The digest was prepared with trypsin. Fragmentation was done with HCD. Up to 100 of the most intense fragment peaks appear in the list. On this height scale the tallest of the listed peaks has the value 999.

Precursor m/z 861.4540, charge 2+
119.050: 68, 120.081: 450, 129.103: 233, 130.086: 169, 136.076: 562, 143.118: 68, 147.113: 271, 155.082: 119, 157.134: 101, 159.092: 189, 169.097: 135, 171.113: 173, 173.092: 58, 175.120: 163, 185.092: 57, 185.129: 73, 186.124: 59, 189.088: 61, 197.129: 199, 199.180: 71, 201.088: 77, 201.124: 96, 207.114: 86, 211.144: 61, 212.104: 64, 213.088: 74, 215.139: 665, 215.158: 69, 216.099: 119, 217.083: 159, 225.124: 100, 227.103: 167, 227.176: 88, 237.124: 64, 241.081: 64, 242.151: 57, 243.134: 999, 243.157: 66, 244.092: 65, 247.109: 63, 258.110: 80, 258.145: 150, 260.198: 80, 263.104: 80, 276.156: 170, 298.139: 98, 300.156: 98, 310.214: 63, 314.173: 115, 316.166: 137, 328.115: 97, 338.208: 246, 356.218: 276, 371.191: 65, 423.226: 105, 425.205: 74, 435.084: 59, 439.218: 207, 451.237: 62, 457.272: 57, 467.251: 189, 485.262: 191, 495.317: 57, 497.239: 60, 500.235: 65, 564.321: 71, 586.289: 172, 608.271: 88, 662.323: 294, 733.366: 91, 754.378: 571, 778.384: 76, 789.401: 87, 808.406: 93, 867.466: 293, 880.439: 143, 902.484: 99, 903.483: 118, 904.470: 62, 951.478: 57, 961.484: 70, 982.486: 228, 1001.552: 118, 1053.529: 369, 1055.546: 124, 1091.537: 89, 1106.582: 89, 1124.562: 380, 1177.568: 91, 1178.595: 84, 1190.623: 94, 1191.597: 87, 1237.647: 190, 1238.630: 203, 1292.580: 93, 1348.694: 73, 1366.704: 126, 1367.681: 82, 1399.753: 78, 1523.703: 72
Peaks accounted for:
120.081  imm. F
129.103  y1-H2O
130.086  y1-NH3
136.076  imm. Y
147.113  y1
157.134  int LA-CO
169.097  int PA
185.129  int LA
199.180  int LL-CO
211.144  int LP
215.139  a2
225.124  b2-H2O
227.176  int LL
243.134  b2
258.110  int AAD
258.145  y2-H2O
276.156  y2
300.156  int ADL
314.173  int ELA
316.166  int PAF
338.208  b3-H2O
356.218  b3
371.191  int LAAD
439.218  y3
467.251  b4-H2O
485.262  b4
586.289  y4
608.271  int PAFYE
754.378  y6
867.466  y7
982.486  y8
1053.529  y9
1124.562  y10
1237.647  y11
1348.694  y12-H2O
1366.704  y12
Rank 1: ELLELAADLPAFYEK
Certainty: 99%
Chemical formula: C81H124N16O25
Bonds covered: 12 of 14
Order taken from the database: E1-L2, P10-A11